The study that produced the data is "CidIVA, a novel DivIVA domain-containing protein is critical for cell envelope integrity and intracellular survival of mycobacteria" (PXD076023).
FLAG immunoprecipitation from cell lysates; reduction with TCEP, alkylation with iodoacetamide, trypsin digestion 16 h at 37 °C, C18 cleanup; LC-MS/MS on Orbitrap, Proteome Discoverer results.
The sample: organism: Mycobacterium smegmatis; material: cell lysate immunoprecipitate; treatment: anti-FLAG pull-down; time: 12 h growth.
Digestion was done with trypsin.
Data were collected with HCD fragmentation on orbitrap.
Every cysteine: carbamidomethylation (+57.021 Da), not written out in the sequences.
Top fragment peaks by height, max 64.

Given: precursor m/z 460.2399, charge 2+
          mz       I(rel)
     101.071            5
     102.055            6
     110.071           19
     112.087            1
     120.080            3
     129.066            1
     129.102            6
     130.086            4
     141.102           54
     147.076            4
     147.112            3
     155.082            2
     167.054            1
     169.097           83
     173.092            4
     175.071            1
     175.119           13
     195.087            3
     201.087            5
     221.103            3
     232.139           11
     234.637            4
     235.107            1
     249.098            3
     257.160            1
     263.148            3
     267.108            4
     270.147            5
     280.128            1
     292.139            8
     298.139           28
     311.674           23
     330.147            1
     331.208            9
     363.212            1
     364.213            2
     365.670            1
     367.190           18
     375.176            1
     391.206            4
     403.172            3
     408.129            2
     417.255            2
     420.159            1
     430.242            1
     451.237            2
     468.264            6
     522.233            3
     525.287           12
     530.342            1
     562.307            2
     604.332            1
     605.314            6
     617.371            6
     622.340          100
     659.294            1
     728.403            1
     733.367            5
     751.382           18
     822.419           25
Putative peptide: PAEPGHVGR
Est. probability: 0.99
Runners-up: none
Modifications: none
Formula: C39H62N14O12
Calculated mass: 918.4672 Da
Cleavages seen: 8 of 8
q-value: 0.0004
Observed mass: 918.465 Da
Residues whose order the peaks leave open: none
Fragment assignments:
  102.055 E immonium
  110.071 H immonium
  112.087 R-NH3 immonium
  141.102 a2
  155.082 int PG
  169.097 b2
  173.092 int AE-CO
  175.119 y1
  195.087 int GH
  201.087 int AE
  232.139 y2
  234.637 y4++
  263.148 y5++
  270.147 a3
  280.128 b3-H2O
  292.139 int PGH
  298.139 b3
  311.674 y6++
  331.208 y3
  367.190 y7-H2O++
  391.206 int PGHV
  451.237 p-H2O++
  468.264 y4
  525.287 y5
  605.314 y6-NH3
  622.340 y6
  733.367 y7-H2O
  751.382 y7
  822.419 y8